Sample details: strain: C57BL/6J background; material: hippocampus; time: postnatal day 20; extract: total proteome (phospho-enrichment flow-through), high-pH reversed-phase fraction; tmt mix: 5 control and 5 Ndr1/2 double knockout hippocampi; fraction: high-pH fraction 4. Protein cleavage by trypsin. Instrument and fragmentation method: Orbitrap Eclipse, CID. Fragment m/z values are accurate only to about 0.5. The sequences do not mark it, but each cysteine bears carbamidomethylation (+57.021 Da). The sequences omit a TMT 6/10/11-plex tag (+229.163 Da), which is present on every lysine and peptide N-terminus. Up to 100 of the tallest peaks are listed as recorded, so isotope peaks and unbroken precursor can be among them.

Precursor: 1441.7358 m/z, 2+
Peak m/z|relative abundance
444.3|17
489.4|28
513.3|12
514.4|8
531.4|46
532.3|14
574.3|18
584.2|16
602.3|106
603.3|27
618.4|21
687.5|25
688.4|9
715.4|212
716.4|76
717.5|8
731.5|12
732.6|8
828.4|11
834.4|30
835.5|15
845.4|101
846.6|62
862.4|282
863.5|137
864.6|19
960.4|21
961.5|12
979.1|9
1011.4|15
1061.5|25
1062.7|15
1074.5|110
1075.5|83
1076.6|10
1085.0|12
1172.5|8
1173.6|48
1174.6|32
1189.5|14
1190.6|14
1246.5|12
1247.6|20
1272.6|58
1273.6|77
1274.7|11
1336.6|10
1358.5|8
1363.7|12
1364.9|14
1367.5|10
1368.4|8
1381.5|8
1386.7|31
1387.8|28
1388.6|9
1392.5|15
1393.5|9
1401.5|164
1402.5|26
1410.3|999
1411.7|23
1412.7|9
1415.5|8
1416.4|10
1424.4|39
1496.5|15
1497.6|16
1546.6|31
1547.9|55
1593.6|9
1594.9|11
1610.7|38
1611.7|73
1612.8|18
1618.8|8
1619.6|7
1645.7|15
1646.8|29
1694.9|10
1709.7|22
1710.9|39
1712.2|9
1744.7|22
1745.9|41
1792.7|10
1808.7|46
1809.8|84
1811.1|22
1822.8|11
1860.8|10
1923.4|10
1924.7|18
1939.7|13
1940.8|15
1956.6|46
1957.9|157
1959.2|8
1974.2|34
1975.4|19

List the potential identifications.
DVSALFPDVVNCM[Oxidation]QTDNLELK
Match confidence: firm, 99%

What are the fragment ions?
b6 at 862.4, b5 at 715.4, b6 isotope at 863.5, b8 at 1074.5, b4 at 602.3, y5 at 845.4, b8 isotope at 1075.5, b5 isotope at 716.4, y5 isotope at 846.6, b10 at 1272.6, b9 at 1173.6, b3 at 531.4, y11 at 1610.7, b9 isotope at 1174.6, b12 at 1546.6, b11 at 1386.7, a6 at 834.4, b11 isotope at 1387.8, y2 at 489.4, b4 isotope at 603.3, a5 at 687.5, y7 at 1061.5, y12 at 1709.7, y3 at 618.4, y6 at 960.4, y7 isotope at 1062.7, b3 isotope at 532.3, y6 isotope at 961.5

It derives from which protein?
AP-1 complex subunit beta-1 (Ap1b1, O35643), residues 46 to 66.

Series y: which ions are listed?
y2, y3, y5, y6, y7, y11 and y12.

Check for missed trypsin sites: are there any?
No missed cleavages.

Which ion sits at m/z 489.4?
Peak at m/z 489.4, assigned y2: the last 2 residues (LK), charge 1+.